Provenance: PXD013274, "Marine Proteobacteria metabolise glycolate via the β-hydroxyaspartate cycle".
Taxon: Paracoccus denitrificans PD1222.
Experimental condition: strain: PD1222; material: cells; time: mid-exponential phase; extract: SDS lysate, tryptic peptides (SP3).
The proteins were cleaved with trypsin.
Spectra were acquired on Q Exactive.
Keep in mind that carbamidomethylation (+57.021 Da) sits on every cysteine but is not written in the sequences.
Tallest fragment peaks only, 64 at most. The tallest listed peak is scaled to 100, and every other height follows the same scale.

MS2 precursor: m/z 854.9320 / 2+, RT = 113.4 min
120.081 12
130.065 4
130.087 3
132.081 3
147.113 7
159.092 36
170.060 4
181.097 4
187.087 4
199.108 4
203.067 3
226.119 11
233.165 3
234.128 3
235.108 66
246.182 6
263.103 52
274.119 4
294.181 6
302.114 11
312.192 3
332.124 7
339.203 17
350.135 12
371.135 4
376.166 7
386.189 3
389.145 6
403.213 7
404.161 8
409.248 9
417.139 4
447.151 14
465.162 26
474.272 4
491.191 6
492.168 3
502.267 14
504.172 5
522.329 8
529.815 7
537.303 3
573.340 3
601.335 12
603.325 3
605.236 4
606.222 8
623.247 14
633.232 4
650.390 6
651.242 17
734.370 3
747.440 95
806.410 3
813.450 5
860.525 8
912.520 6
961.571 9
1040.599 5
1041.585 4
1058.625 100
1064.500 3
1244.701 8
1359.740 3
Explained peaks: 147.113 (y1); 246.182 (y2); 409.248 (y3); 522.329 (y4); 650.390 (y5); 747.440 (y6); 860.525 (y7); 961.571 (y8); 1058.625 (y9); 529.815 (y9++); 1244.701 (y10); 1359.740 (y11); 263.103 (b2); 350.135 (b3); 465.162 (b4); 651.242 (b5); 130.087 (y1-NH3); 332.124 (b3-H2O); 447.151 (b4-H2O); 633.232 (b5-H2O); 235.108 (a2); 623.247 (a5); 181.097 (int PT-H2O); 199.108 (int PT); 203.067 (int SD); 226.119 (int PQ); 274.119 (int DW-CO); 294.181 (int PTI-H2O); 302.114 (int DW); 312.192 (int PTI); 339.203 (int IPQ); 371.135 (int SDW-H2O); 389.145 (int SDW); 502.267 (int PQLY); 537.303 (int PTIPQ); 601.335 (int PQLYV); 120.081 (F immonium); 159.092 (W immonium)
Top hit: DFSDWPTIPQLYVK
Reliability: very strong
PTMs: none
Molecular formula: C82H117N17O23
Explained intensity: 85%
Bond coverage: 12 of 13
Residues whose order the peaks leave open: D1-F2